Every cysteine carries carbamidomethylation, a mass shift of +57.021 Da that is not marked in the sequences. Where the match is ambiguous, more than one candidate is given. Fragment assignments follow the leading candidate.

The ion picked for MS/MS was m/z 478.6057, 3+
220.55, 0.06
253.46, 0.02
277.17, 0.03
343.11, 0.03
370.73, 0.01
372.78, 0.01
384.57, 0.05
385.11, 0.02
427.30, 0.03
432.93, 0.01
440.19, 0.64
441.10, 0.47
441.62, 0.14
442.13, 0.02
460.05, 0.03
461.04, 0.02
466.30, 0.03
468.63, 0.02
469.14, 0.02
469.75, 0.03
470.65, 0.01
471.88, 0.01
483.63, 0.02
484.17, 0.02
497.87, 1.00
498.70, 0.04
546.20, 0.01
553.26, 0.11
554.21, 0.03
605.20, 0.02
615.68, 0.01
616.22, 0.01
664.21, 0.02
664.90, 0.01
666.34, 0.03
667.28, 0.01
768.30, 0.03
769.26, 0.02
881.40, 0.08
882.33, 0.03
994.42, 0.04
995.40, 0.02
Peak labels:
mz,ion
768.30,y(6)
994.42,y(8) +PE
497.87,y(8)^2
440.19,b(4)
666.34,b(6) +PE
553.26,y(9)-NH3^2 or y(9)-H2O^2
769.26,y(6) iso1
995.40,y(8) iso1
Likeliest peptide: IVVQPETQHRAR (prob. 45%)
Measured neutral mass: 1432.795 Da

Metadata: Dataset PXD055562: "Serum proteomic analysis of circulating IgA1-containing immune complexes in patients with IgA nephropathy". In terms of species, the sample is from Homo sapiens. Sample conditions: material: blood serum; extract: polymeric IgA1 fraction. Proteins were proteolysed with trypsin. The spectra were recorded on LTQ Orbitrap Velos. Fragment m/z values are accurate only to about 0.5.